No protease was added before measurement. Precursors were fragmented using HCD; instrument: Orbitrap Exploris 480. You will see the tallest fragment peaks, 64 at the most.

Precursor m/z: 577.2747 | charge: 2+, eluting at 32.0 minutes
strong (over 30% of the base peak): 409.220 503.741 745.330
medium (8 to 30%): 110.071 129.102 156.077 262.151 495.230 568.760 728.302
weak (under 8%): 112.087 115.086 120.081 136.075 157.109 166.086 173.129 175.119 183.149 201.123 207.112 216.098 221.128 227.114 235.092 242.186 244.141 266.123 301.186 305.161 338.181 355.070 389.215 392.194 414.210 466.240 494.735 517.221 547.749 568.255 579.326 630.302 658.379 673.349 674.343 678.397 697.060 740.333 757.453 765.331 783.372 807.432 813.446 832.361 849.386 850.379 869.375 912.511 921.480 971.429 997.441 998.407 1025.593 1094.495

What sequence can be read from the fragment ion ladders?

With a charge of 2+, the precursor at m/z 577.2747 amounts to 1152.535 Da as a neutral molecule.

The y series goes from the C-terminus, and its starting value is water plus a proton (19.018):
y1 166.086: +147.068 = F
y3 409.220: +243.134 = a gap that fits D + K, or R + S (order open)
y? 740.333: +331.113 = an open gap
y? 869.375: +129.042 = E
y? 997.441: +128.066 = Q
Final y -> MH+: 156.10 = R

For the b series, read from the N-terminus and start from a proton (1.007):
b? 414.210: +413.203 = an open gap
b? 517.221: +103.011 = C
b? 630.302: +113.081 = L/I
b? 745.330: +115.028 = D
b? 832.361: +87.031 = S
Going from the last b ion to the whole peptide (MH+ minus water): 303.17 = a gap that fits F + R (order open)

The complement of y 166.086 lies 156.10 from b 832.361: R

Peptide match RQECLDSRF; calc. mass 1152.535 Da. The ladders do not distinguish L from I.

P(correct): 99%
Annotated peaks: 112.09 [imm R-NH3] | 120.08 [imm F] | 166.09 [y1+] | 244.14 [internal SR] | 305.16 [y2-NH3+] | 392.19 [y3-NH3+] | 409.22 [y3+] | 414.21 [b3+] | 494.74 [b8++] | 517.22 [b4+] | 568.76 [parent-NH3++] | 630.30 [b5+] | 728.30 [b6-NH3+] | 740.33 [y6+] | 745.33 [b6+] | 832.36 [b7+] | 869.38 [y7+] | 971.43 [b8-NH3+] | 997.44 [y8+]